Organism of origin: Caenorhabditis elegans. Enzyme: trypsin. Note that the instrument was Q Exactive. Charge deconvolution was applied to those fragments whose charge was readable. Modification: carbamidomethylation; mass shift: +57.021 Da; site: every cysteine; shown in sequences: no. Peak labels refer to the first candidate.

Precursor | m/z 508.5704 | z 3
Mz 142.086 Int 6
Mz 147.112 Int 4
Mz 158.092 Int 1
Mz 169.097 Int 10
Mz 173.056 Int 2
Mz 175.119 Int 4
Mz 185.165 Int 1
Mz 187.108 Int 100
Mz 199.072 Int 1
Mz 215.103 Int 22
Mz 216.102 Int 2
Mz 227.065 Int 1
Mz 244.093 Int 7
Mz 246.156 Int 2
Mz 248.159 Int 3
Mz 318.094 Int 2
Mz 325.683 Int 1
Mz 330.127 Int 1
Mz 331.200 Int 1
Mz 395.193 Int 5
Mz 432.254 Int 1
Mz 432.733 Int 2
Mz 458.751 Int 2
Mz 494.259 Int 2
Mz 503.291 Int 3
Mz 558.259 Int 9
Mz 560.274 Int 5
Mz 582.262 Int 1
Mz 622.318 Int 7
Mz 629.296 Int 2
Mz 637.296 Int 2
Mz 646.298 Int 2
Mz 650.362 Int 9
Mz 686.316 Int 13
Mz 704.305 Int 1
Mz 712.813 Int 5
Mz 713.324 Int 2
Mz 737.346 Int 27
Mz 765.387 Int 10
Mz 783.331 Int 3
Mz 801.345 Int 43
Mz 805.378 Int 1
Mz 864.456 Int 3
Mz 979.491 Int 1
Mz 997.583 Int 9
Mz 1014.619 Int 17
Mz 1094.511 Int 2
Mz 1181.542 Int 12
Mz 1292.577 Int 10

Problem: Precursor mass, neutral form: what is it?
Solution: Result 1522.689 Da; calc: (m/z − 1.00728) × 3.

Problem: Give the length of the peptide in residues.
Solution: Peptide length = 13 residues.

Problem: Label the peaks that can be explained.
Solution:
* 147.112 = y1
* 432.254 = y3
* 503.291 = y4
* 650.362 = y5
* 325.683 = y5++
* 765.387 = y6
* 864.456 = y7
* 432.733 = y7++
* 979.491 = y8
* 1094.511 = y9
* 1181.542 = y10
* 712.813 = y12++
* 215.103 = b2
* 582.262 = y10-H2O++
* 1292.577 = y11-NH3
* 646.298 = y11-H2O++
* 704.305 = y12-NH3++
* 187.108 = a2
* 244.093 = internal DQ
* 318.094 = internal SDD
* 330.127 = internal DDV

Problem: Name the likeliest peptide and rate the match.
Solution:
1. VDQSDDVDFAREK - 0.99

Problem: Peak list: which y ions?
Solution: y1, y3, y4, y5, y6, y7, y8, y9, y10 and y12.

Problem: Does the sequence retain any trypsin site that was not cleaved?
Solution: Missed cleavage count: 1; located after R11.